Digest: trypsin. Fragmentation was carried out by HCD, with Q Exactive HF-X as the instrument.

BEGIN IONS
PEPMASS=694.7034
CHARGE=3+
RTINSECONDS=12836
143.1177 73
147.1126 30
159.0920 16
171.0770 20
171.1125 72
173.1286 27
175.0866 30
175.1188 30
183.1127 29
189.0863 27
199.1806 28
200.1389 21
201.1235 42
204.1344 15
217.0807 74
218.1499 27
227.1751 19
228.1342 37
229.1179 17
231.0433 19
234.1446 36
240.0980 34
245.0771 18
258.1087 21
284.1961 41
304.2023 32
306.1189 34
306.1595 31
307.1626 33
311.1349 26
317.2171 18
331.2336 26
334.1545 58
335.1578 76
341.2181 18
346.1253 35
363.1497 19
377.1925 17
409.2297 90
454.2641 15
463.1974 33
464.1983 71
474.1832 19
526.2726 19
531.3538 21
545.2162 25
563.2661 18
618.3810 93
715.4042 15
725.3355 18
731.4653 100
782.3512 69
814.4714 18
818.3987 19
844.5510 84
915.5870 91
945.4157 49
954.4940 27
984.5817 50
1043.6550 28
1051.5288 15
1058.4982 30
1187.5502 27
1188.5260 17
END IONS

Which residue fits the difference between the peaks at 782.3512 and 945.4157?
It works out to 163.0645, which fits tyrosine (Y) (residue mass 163.0633).

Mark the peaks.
[(143.1177, "a2"), (171.1125, "b2"), (175.1188, "y1"), (284.1961, "b3"), (341.2181, "internal-LLN"), (409.2297, "y3"), (725.3355, "y6"), (782.3512, "y7"), (945.4157, "y8"), (954.4940, "b18 2+"), (1058.4982, "y9"), (1187.5502, "y10")]

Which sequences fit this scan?
AVLLNLGTIELYGSNDPHR
Match probability: 99%
Also possible: none in contention